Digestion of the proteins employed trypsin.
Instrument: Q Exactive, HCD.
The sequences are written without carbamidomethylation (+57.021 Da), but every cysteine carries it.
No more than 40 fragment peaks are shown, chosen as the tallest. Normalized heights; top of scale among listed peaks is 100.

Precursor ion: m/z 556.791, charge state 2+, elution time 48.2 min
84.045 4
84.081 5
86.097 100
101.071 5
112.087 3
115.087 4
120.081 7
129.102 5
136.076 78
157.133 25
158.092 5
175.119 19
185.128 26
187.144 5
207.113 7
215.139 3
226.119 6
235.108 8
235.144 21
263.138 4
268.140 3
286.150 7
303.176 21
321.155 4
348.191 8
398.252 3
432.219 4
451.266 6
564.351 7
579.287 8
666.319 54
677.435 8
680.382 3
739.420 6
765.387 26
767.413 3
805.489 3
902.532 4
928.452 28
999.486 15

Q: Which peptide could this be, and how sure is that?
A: IAYVSFEQR
Probability: 99%
Other possibilities: none

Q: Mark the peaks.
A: 84.045 = E-H2O immonium, 86.097 = L/I immonium, 101.071 = Q immonium, 112.087 = R-NH3 immonium, 120.081 = F immonium, 136.076 = Y immonium, 157.133 = a2, 158.092 = y1-NH3, 175.119 = y1, 185.128 = b2, 207.113 = internal AY-CO, 235.108 = internal AY, 235.144 = internal YV-CO, 263.138 = internal YV, 286.150 = y2-NH3, 303.176 = y2, 348.191 = b3, 432.219 = y3, 579.287 = y4, 666.319 = y5, 765.387 = y6, 928.452 = y7, 999.486 = y8

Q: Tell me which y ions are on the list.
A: y1, y2, y3, y4, y5, y6, y7 and y8.

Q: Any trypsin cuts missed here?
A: None present.

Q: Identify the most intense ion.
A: The ion L/I immonium gives the peak at m/z 86.097; it corresponds to the immonium ion of leucine or isoleucine.